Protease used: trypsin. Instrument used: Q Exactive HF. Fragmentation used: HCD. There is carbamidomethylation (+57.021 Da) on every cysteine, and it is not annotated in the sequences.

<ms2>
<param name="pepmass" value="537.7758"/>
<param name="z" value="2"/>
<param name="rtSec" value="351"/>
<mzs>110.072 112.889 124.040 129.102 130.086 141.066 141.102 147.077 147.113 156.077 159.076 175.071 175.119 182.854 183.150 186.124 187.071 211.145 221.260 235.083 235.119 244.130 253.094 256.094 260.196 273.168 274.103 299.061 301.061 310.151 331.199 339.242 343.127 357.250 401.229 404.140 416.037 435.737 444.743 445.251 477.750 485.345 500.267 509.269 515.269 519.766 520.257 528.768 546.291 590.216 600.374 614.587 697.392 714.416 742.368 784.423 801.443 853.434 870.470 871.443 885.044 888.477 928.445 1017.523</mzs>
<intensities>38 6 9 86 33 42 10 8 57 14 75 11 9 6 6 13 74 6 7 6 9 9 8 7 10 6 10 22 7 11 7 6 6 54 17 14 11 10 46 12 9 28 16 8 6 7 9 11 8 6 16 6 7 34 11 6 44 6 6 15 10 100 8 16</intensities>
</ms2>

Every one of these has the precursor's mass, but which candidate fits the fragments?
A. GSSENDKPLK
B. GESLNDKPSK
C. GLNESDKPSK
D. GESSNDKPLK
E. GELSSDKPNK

Option D: GESSNDKPLK. b and y ions matched to peaks: 10 for A, 11 for B, 5 for C, 15 for D and 7 for E.

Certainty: 99%
Ion assignments: y1 147.113 | y2 260.196 | y3 357.250 | y4 485.345 | y5 600.374 | y6 714.416 | y7 801.443 | y7^2 401.229 | y8 888.477 | y8^2 444.743 | y9 1017.523 | y9^2 509.269 | b2 187.071 | b3 274.103 | b9 928.445 | y1-H2O 129.102 | y1-NH3 130.086 | y3-H2O 339.242 | y6-NH3 697.392 | y7-NH3 784.423 | y8-H2O 870.470 | y8-NH3 871.443 | y8-H2O^2 435.737 | y9-H2O^2 500.267 | b3-H2O 256.094 | b4-H2O 343.127 | a2 159.076 | precursor-H2O^2 528.768 | internal SS-CO 147.077 | internal SS 175.071 | internal PL-CO 183.150 | internal PL 211.145 | internal DK 244.130 | internal SSND 404.140